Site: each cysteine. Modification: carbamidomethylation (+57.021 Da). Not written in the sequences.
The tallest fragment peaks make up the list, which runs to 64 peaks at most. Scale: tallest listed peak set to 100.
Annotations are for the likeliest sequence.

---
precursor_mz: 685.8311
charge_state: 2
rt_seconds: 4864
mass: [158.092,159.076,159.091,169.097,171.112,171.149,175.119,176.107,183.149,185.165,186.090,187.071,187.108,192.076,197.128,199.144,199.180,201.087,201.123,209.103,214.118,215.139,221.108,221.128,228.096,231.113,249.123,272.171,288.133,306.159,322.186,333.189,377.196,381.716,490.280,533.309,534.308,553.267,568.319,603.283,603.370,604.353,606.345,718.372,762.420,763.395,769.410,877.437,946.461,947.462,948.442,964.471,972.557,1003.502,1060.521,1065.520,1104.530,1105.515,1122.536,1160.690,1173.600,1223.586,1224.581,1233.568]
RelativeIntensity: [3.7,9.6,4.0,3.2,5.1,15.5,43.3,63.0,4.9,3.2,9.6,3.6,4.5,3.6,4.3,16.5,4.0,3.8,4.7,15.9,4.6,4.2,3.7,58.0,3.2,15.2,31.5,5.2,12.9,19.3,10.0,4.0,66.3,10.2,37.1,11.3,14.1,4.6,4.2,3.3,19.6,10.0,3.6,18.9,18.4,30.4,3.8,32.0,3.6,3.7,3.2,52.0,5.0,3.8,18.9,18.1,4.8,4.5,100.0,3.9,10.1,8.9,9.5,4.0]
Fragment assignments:
- y10, 1122.54
- y3, 377.20
- a2, 221.13
- y8, 964.47
- y1, 175.12
- y4, 490.28
- y7, 877.44
- b2, 249.12
- y6, 763.40
- y5, 603.37
- y2, 306.16
- b2-18, 231.11
- b3-18, 288.13
- internal TG, 159.08
- y11 iso1, 1224.58
- y11, 1223.59
- y10-18, 1104.53
- y10-17, 1105.52
- y1-17, 158.09
- y8-18 iso1, 947.46
- y8-18, 946.46
Best match: FTGTSNCLIAMR
Confidence: confident
Molecular formula: C57H95N17O18S2 | Theoretical neutral mass: 1369.6482 Da | Precursor mass error: -0.4 ppm | Backbone bonds with an ion: 10 of 11 | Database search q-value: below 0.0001 | Taxon: Ruegeria pomeroyi | Measured neutral mass: 1369.648 Da | Residues the ladder does not order: G3-T4

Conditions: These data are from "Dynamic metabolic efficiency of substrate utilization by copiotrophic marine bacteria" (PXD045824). Species in the dataset: Alteromonas macleodii and Ruegeria pomeroyi DSS-3. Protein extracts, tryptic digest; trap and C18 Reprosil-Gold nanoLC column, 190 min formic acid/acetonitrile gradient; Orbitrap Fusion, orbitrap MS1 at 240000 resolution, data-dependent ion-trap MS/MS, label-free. Conditions of this sample: strain: DSS-3; material: cells; medium: acetate. Digestion: trypsin. What were the spectra measured on? Orbitrap Fusion.